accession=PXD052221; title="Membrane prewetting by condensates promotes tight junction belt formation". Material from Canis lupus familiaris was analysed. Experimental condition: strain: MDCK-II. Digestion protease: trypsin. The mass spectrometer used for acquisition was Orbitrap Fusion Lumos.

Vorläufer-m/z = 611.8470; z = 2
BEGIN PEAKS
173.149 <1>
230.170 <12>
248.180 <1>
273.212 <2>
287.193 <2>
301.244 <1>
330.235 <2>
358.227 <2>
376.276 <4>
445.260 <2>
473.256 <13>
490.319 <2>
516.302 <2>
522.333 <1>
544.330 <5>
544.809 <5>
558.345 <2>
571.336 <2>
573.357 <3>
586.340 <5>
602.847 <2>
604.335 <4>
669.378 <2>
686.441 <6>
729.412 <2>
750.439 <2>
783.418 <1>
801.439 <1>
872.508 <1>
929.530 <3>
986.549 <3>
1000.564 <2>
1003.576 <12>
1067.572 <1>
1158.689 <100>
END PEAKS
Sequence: [+229.1629]-GADLM[+15.9949]NK[+229.1629], 99%
PTMs: a TMT 6/10/11-plex tag on the N-terminus, oxidation on M5 and a TMT 6/10/11-plex tag on K7; Precursor mass error: +0.1 ppm; Backbone bonds with an ion: 6 of 6; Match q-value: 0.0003; Source protein: TBC1 domain family member 5 (TBC1D5, A0A8P0TEM5); Location: 435-441; Species: Canis lupus; Order not fixed by the main ion series: none
Marked peaks:
BEGIN PEAKS
173.149 <1> "?"
230.170 <12> "tag ion"
248.180 <1> "?"
273.212 <2> "?"
287.193 <2> "b1"
301.244 <1> "?"
330.235 <2> "a2"
358.227 <2> "b2"
376.276 <4> "y1"
445.260 <2> "a3"
473.256 <13> "b3"
490.319 <2> "y2"
516.302 <2> "?"
522.333 <1> "?"
544.330 <5> "?"
544.809 <5> "?"
558.345 <2> "a4"
571.336 <2> "?"
573.357 <3> "y3-CH4SO"
586.340 <5> "b4"
602.847 <2> "prec-H2O²⁺"
604.335 <4> "?"
669.378 <2> "b5-CH4SO"
686.441 <6> "y4-CH4SO"
729.412 <2> "?"
750.439 <2> "y4"
783.418 <1> "b6-CH4SO"
801.439 <1> "?"
872.508 <1> "y6-CH4SO"
929.530 <3> "?"
986.549 <3> "?"
1000.564 <2> "?"
1003.576 <12> "?"
1067.572 <1> "?"
1158.689 <100> "?"
END PEAKS